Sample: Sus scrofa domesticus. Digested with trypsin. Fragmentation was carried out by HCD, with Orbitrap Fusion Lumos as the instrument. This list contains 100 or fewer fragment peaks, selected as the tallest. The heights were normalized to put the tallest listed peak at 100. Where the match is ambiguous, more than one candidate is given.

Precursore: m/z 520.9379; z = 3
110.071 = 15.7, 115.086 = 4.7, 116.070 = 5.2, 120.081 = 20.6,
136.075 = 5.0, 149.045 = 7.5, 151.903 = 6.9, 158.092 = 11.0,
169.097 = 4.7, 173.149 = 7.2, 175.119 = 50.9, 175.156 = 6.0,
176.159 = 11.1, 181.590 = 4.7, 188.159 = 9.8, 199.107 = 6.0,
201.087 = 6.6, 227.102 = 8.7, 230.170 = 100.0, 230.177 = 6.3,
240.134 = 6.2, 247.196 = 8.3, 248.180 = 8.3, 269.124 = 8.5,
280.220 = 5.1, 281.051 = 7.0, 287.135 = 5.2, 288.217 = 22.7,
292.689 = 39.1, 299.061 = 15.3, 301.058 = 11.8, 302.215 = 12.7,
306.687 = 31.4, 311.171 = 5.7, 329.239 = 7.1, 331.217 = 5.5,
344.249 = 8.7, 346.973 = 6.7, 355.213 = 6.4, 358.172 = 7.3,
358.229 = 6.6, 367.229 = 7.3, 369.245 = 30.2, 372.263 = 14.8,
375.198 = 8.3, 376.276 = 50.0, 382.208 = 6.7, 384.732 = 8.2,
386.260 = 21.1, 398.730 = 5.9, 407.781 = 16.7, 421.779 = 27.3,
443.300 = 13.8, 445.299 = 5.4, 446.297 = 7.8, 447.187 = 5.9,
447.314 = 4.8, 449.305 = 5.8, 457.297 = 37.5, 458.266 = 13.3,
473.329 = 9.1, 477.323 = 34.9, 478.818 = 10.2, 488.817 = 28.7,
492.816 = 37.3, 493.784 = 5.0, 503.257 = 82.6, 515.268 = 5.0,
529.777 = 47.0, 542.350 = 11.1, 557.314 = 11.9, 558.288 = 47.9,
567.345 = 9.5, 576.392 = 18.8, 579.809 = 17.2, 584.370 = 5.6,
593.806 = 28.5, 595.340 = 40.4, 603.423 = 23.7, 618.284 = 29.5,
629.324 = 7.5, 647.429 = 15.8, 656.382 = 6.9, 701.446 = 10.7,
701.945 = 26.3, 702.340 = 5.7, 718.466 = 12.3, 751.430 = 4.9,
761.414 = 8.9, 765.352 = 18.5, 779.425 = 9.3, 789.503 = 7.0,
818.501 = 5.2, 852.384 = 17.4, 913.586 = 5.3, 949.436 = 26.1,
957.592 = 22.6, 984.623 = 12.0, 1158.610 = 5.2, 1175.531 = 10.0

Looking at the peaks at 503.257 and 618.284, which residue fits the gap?
Spacing 115.027 -> aspartate (D), residue mass 115.027.

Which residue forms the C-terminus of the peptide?
Arginine (R).

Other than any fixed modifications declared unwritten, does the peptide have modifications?
Yes, record a TMT 6/10/11-plex tag on the N-terminus.

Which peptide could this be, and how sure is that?
(+229.16)-RPEPSFDGAAER (99%)

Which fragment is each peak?
230.170,whole tag
503.257,y5
175.119,y1
558.288,b8^2
529.777,b7^2
595.340,b3-NH3
306.687,b3^2
618.284,y6
593.806,b9^2
949.436,y9
120.081,immonium F
765.352,y7
852.384,y8
158.092,y1-NH3
1175.531,y11
779.425,b5-NH3
375.198,y3
629.324,b10^2
358.172,y3-NH3
355.213,b4^2
447.187,internal PSFD
398.730,b5^2
584.370,a3
287.135,y2-NH3

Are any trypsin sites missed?
Missed cleavages: none.